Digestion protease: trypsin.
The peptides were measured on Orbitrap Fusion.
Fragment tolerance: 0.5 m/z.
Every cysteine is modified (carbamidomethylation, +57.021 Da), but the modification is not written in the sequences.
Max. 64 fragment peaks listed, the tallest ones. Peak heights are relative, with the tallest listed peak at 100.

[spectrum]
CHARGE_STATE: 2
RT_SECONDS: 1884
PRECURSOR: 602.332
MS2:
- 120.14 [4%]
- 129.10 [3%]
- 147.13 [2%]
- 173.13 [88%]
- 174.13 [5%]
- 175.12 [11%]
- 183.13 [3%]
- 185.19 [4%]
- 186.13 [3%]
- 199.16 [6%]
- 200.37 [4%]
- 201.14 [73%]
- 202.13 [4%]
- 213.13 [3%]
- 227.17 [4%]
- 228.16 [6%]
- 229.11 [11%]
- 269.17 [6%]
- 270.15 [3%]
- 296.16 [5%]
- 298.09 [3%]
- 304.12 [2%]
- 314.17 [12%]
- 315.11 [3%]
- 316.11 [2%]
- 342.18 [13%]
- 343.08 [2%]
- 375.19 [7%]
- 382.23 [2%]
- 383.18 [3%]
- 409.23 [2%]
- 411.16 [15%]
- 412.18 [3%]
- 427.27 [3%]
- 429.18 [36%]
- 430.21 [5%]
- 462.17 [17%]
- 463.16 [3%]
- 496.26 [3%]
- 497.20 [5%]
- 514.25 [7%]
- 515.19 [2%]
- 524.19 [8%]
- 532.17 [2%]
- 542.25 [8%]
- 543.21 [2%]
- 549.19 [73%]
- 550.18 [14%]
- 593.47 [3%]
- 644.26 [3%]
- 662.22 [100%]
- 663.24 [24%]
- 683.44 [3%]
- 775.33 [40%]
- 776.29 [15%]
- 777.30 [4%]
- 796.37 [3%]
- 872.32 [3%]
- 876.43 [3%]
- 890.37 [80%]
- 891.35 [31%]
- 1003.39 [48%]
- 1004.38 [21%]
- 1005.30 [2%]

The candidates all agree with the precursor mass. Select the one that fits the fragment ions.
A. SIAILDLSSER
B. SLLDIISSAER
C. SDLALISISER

(B)
For the b and y ions, the match counts are 5 for A, 13 for B and 5 for C.

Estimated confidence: 99%
Annotated peaks:
- a2, 173.13
- y1, 175.12
- b2-H2O, 183.13
- b2, 201.14
- b3-H2O, 296.16
- y2, 304.12
- b3, 314.17
- y3, 375.19
- b4-H2O, 411.16
- b4, 429.18
- b4 13C, 430.21
- y4, 462.17
- y4 13C, 463.16
- a5, 514.25
- b5-H2O, 524.19
- y5-NH3, 532.17
- b5, 542.25
- b5 13C, 543.21
- y5, 549.19
- y5 13C, 550.18
- y6-H2O, 644.26
- y6, 662.22
- y6 13C, 663.24
- y7, 775.33
- y7 13C, 776.29
- y8, 890.37
- y8 13C, 891.35
- y9, 1003.39
- y9 13C, 1004.38